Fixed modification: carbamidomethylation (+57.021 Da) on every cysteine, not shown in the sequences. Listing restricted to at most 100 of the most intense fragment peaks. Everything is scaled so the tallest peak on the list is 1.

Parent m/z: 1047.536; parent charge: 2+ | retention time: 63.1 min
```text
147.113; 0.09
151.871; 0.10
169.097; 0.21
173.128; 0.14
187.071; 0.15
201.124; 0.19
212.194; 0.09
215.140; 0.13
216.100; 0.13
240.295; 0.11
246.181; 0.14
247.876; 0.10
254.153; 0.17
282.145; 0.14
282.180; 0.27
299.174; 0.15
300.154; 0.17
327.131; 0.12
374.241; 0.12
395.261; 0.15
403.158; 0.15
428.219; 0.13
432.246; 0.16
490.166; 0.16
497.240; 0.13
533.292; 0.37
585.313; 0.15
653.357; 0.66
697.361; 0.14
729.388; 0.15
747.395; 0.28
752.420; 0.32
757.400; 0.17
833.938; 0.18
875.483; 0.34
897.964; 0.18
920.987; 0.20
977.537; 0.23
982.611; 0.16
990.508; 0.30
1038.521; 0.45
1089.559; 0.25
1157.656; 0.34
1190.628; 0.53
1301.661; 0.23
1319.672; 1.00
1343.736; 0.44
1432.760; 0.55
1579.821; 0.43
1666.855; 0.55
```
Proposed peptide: EGLQSFIETVDKDVTGEVK - confident, 99%
Modifications: none; Elemental formula: C91H148N22O34; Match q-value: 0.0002; Protein's organism: Anaerostipes caccae; Residues whose order the peaks leave open: E1-G2, T9-V10, D13-V14, G16-E17
What each peak is: y1 147.113, y2 246.181, y4 432.246, y5 533.292, y7 747.395, y8 875.483, y9 990.508, y11 1190.628, y12 1319.672, y13 1432.760, y14 1579.821, y15 1666.855, y15++ 833.938, y16++ 897.964, b2 187.071, b3 300.154, b4 428.219, y7-H2O 729.388, y12-H2O 1301.661, b3-H2O 282.145, b5-H2O 497.240, parent-H2O++ 1038.521, int(TV-CO) 173.128, int(TV) 201.124, int(GLQ) 299.174

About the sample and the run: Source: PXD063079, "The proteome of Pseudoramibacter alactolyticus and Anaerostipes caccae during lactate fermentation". The study covers Anaerostipes caccae and Pseudoramibacter alactolyticus. Experimental condition: material: cells; time: mid-exponential phase. Digestion: trypsin. Instrument and fragmentation method: Q Exactive, HCD.